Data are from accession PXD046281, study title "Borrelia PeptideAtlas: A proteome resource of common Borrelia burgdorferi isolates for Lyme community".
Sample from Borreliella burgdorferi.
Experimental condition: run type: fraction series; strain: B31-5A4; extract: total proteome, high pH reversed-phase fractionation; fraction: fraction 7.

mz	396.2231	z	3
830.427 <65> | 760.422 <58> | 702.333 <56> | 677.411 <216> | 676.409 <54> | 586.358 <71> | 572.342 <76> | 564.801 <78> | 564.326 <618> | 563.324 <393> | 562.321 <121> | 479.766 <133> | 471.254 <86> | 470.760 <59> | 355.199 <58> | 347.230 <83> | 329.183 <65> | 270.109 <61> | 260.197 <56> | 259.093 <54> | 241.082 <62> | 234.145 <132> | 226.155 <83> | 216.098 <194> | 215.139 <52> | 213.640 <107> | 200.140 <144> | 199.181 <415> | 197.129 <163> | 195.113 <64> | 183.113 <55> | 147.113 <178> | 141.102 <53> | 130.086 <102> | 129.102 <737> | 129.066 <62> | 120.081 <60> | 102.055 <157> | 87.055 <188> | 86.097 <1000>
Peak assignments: 147.113 is y1 +K | 260.197 is y2 +I | 830.427 is y7 | 479.766 is y8++ +K | 471.254 is b4 | 129.102 is y1-H2O | 130.086 is y1-NH3 | 470.760 is y8-H2O++ | 102.055 is a1 | 86.097 is immonium L/I | 87.055 is immonium N
First choice: [Acetyl]-SVKNNIDNIK (prob. 90%)
Theoretical neutral mass: 1185.6354 Da; Precursor error: +10.2 ppm; Intensity explained: 43%; Order not fixed by the main ion series: S1-V2, N5-N8